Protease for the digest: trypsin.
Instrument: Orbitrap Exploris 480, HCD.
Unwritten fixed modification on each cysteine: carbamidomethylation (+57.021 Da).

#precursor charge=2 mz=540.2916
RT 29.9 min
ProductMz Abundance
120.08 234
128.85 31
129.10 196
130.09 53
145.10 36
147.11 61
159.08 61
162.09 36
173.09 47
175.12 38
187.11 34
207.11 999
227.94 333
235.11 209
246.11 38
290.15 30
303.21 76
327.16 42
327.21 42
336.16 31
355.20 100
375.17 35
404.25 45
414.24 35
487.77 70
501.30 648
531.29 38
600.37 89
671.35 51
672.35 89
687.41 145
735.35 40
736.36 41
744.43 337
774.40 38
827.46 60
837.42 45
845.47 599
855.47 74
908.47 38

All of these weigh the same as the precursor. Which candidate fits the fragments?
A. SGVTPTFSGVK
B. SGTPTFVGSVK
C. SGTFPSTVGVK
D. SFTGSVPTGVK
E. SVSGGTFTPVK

D, namely SFTGSVPTGVK. Matched fragment ions of the b and y series: 2 for A, 2 for B, 4 for C, 10 for D and 2 for E.

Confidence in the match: 0.99
Peak annotations: 120.08 -> immonium F | 129.10 -> y1-H2O | 130.09 -> y1-NH3 | 147.11 -> y1 | 159.08 -> int. TG | 187.11 -> int. SV | 207.11 -> a2 | 235.11 -> b2 | 246.11 -> int. TGS | 303.21 -> y3 | 336.16 -> b3 | 355.20 -> int. VPTG | 375.17 -> b4-H2O | 404.25 -> y4 | 414.24 -> y9-H2O++ | 487.77 -> y10-H2O++ | 501.30 -> y5 | 531.29 -> p-H2O++ | 600.37 -> y6 | 687.41 -> y7 | 744.43 -> y8 | 827.46 -> y9-H2O | 845.47 -> y9